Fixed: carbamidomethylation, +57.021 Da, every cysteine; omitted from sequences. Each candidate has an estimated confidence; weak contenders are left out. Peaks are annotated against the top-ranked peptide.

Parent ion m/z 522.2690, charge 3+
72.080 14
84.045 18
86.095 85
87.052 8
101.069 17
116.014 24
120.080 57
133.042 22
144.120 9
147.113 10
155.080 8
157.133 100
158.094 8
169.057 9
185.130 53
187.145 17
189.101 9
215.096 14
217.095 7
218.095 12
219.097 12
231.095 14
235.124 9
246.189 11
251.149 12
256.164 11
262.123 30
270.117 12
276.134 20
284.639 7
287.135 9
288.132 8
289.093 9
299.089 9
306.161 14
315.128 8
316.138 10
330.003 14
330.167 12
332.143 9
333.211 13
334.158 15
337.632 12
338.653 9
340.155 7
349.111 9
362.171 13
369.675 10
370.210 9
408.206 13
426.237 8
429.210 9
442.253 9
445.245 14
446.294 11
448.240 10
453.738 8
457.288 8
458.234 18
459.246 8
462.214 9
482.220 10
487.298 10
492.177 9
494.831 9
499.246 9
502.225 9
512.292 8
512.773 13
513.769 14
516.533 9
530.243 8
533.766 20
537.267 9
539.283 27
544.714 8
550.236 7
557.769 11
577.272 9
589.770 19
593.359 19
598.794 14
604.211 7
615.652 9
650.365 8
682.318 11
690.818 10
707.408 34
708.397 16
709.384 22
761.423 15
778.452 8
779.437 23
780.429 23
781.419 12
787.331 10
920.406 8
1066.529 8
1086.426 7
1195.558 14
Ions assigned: 72.08: immonium V | 84.05: immonium E-H2O | 86.10: immonium L/I | 101.07: immonium Q | 120.08: immonium F | 133.04: immonium C(cam) | 147.11: y1 | 157.13: a2 | 185.13: b2 | 256.16: b3 | 315.13: internal ANE | 333.21: y3 | 370.21: b4 | 445.25: y8-NH3^2 | 446.29: y4 | 482.22: b5-NH3 | 499.25: b5 | 533.77: y9^2 | 589.77: y10-NH3^2 | 593.36: y5 | 682.32: y12-NH3^2 | 690.82: y12^2 | 707.41: y6 | 761.42: y7-NH3 | 778.45: y7 | 787.33: b7 | 1066.53: y9 | 1195.56: y10
Best hit: AIANECQANFISVK
Estimated probability: 90%
Molecular formula: C67H109N19O22S
Monoisotopic mass: 1563.7715 Da
Explained intensity: 43%
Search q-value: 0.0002
Observed mass: 1563.785 Da
Order taken from the database: A1-I2, C6-Q7, S12-V13

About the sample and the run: The biological material was derived from Morus alba. Sample conditions: material: suspension culture cells; extract: total protein, phenol extraction, tryptic digest; time: 72 h. Enzyme used for proteolysis: trypsin. Spectra were recorded on 6550 iFunnel Q-TOF LC/MS using CID fragmentation.